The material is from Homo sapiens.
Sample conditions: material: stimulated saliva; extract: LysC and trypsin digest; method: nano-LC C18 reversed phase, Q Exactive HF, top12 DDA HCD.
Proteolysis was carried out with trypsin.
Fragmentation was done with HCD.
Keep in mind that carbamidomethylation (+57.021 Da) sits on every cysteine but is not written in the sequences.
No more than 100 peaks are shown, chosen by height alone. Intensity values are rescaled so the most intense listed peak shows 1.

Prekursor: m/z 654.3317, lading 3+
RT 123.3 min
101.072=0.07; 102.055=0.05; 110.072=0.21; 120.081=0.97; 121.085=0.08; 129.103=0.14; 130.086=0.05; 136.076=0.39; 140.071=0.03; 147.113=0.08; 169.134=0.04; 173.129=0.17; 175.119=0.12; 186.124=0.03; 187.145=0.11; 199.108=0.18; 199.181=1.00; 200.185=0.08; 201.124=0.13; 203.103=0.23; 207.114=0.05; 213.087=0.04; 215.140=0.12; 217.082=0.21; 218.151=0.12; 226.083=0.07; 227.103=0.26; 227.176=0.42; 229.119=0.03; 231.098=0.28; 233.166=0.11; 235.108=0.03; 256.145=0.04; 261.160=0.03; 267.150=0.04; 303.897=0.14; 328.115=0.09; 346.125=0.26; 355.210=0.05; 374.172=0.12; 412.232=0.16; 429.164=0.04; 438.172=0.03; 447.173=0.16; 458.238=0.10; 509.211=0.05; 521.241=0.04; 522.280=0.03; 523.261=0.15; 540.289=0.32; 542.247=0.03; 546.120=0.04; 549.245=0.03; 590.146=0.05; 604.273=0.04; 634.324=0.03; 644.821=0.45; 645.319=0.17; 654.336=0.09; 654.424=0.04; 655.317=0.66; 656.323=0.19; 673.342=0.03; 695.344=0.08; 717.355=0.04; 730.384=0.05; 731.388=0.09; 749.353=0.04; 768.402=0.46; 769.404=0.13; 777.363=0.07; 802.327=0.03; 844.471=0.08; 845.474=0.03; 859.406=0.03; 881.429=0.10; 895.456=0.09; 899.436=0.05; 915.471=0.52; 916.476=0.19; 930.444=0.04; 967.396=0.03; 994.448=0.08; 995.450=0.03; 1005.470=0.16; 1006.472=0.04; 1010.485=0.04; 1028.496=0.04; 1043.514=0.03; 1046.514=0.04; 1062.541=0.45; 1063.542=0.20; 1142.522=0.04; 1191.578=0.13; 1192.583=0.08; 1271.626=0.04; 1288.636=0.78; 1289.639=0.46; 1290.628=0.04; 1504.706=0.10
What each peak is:
147.113,y1 +K
218.151,y2 +A
355.210,y3 +H
412.232,y4 +G
540.289,y5 +Q
768.402,y7 +ID
915.471,y8 +F
458.238,y8(2+)
1062.541,y9 +F
1191.578,y10 +E
1288.636,y11 +P
644.821,y11(2+)
695.344,y12(2+) +T
1504.706,y13 +D
227.176,b2 +IL
673.342,b6
899.436,b8 +PE
1046.514,b9 +F
129.103,y1-H2O
130.086,y1-NH3
201.124,y2-NH3
523.261,y5-NH3
881.429,b8-H2O
1028.496,b9-H2O
199.181,a2
187.145,internal LT-CO
199.108,internal TP
203.103,internal TQ[Deamidated]-CO
213.087,internal TQ[Deamidated]-H2O
215.140,internal LT
217.082,internal DT
227.103,internal PE
229.119,internal ID
231.098,internal TQ[Deamidated]
233.166,internal FI-CO
261.160,internal FI
328.115,internal TQ[Deamidated]D-H2O
346.125,internal TQ[Deamidated]D
374.172,internal PEF
438.172,internal DQGH
447.173,internal TQ[Deamidated]DT
521.241,internal PEFF
634.324,internal PEFFI
749.353,internal PEFFID
101.072,immonium Q
102.055,immonium E
110.072,immonium H
120.081,immonium F
121.085,immonium F 13C
200.185,a2 13C
645.319,y11(2+) 13C
769.404,y7 13C
916.476,y8 13C
1063.542,y9 13C
1192.583,y10 13C
1289.639,y11 13C
Plausible peptides:
1. ILTQ[Deamidated]DTPEFFIDQGHAK, probability 99%
Elemental formula: C89H133N21O29; Monoisotopic mass: 1959.9578 Da; From protein: BPI fold-containing family B member 1 (BPIFB1, Q8TDL5); Order not fixed by the main ion series: T3-Q4, I11-D12